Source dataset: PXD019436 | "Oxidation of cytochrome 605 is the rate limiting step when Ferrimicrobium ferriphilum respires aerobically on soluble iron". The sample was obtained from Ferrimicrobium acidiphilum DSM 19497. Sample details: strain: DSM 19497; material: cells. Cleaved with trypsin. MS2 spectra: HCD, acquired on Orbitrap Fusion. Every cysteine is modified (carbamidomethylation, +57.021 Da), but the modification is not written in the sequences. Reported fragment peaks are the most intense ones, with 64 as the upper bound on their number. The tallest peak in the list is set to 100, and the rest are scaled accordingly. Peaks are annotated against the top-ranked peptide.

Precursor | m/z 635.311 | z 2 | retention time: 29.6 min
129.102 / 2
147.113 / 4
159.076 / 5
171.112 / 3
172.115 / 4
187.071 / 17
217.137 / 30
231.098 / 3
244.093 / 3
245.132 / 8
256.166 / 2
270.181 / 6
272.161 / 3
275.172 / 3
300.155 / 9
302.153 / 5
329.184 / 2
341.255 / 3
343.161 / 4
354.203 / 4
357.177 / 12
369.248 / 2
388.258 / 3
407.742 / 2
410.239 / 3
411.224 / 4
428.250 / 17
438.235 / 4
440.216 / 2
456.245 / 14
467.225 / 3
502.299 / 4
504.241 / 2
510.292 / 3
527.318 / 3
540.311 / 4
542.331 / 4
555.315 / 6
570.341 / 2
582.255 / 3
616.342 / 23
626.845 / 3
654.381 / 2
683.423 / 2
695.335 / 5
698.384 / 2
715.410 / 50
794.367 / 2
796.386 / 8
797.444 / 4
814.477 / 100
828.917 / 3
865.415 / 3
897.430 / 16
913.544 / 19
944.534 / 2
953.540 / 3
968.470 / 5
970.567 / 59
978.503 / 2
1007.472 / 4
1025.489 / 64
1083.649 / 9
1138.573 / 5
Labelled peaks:
467.225 y3
582.255 y4
695.335 y5
796.386 y6
897.430 y7
968.470 y8
1025.489 y9
1138.573 y10
245.132 b2
302.153 b3
440.216 y7-H2O²⁺
1007.472 y9-H2O
504.241 y9-H2O²⁺
217.137 a2
Peptide: MIGATTLDEYR
Est. probability: 99%
Formula: C54H88N14O19S
Theoretical neutral mass: 1268.6071 Da
Cleavages seen: 8 of 10
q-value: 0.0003
Neutral mass: 1268.607 Da
Stretches of unproven order: E9-R11
Probable second peptide in the scan: GELGVVVNNLQK/2 at m/z 635.36, with y1 147.113, b2 187.071, y2 275.172, b3 300.155, b4 357.177, y3 388.258, b5 456.245, y4 502.299, b6 555.315, y5 616.342, b7 654.381, y6 715.410, y7 814.477, y8 913.544, y9 970.567, y10 1083.649